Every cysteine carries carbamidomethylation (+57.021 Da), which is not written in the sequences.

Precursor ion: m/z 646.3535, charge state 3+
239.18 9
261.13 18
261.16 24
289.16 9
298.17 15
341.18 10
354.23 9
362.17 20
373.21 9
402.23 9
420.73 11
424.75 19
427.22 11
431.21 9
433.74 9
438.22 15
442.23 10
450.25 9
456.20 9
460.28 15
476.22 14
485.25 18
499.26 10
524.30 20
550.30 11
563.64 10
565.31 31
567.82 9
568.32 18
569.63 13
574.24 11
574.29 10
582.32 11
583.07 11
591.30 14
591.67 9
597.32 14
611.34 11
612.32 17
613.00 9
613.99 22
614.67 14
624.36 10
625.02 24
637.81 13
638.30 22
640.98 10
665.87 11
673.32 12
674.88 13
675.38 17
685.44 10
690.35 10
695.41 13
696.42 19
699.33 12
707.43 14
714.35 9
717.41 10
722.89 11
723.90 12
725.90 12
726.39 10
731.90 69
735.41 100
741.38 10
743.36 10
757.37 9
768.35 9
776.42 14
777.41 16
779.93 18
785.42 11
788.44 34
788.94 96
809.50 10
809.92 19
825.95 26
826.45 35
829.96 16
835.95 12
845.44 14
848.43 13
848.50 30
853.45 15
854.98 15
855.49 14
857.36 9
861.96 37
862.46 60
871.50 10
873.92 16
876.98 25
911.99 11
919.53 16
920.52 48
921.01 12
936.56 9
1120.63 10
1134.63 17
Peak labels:
735.41 → y6
731.90 → y13++
862.46 → y15++ isotope
861.96 → y15++
788.44 → y14++
565.31 → y4
848.50 → y7
625.02 → precursor-CH4SO+++
362.17 → b3
524.30 → y9++
424.75 → y7++
779.93 → y14-NH3++
675.38 → y12++ isotope
1134.63 → y10
829.96 → y15-CH4SO++
919.53 → y8
460.28 → y8++
298.17 → b3-CH4SO
853.45 → y15-NH3++
674.88 → y12++
673.32 → b6-NH3
665.87 → y12-H2O++
722.89 → y13-H2O++
785.42 → b7-H2O
690.35 → b6
624.36 → y11++
717.41 → y6-H2O
567.82 → y10++
Proposed peptides: {"TLM(ox)INTLSQALGLDFKR": "very strong, 99%"}
Modifications: oxidation on M3
Calculated monoisotopic mass: 1936.0452 Da
Mass error: -3.4 ppm
Bond coverage: 11 of 16
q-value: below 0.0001

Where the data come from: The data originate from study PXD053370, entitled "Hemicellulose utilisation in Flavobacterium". Origin (species): Flavobacterium sp. F52. Experimental condition: strain: DSM2064 (UW101); material: whole cells; medium: minimal A medium with glucose. Digestion: trypsin. MS/MS acquired on Orbitrap Fusion.